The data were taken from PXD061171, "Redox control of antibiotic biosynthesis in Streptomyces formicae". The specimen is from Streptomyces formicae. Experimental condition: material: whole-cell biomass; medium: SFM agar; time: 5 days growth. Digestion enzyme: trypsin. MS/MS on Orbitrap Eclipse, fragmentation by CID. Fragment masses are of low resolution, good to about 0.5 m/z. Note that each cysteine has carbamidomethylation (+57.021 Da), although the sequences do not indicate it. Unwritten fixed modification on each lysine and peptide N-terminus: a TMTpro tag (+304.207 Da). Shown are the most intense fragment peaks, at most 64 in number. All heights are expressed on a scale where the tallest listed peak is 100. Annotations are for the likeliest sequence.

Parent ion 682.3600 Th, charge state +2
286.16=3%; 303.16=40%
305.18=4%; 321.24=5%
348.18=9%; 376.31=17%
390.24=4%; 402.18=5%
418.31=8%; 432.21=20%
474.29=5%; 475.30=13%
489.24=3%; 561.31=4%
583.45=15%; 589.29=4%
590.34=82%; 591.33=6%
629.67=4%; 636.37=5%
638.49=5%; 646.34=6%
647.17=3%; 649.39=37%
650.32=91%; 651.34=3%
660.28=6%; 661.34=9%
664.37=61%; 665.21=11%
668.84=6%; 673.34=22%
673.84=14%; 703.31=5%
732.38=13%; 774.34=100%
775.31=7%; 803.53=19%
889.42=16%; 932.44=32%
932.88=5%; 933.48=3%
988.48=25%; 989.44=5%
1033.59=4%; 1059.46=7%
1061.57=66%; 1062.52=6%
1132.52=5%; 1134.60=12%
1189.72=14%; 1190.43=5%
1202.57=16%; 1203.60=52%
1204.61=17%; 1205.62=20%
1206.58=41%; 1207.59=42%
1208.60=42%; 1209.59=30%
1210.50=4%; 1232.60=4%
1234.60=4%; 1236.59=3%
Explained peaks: [(303.16, "y2 +QR"), (432.21, "y3 +E"), (561.31, "y4 +E"), (703.31, "y6 +AA"), (774.34, "y7 +A"), (889.42, "y8 +D"), (988.48, "y9 +V"), (376.31, "b1 +A"), (475.30, "b2 +V"), (590.34, "b3 +D"), (661.34, "b4 +A"), (732.38, "b5 +A"), (803.53, "b6 +A"), (932.44, "b7 +E"), (1061.57, "b8 +E"), (1189.72, "b9 +Q"), (286.16, "y2-NH3"), (348.18, "a1"), (1033.59, "a8"), (673.34, "precursor-H2O++"), (591.33, "b3 iso1"), (775.31, "y7 iso1"), (989.44, "y9 iso1"), (1062.52, "b8 iso1")]
Top hit: AVDAAAEEQR
Est. probability: 0.99
PTMs: only the fixed ones
Elemental formula: C50[13C]7H95N15[15N]2O21
Theoretical neutral mass: 1362.7064 Da
Bonds covered: 9 of 9
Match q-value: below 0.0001
Protein match: DNA double-strand break repair Rad50 ATPase (KY5_6483, A0A291QIF9)
Residues: 419-428
Species: Streptomyces formicae
Neutral mass: 1362.705 Da
Order taken from the database: none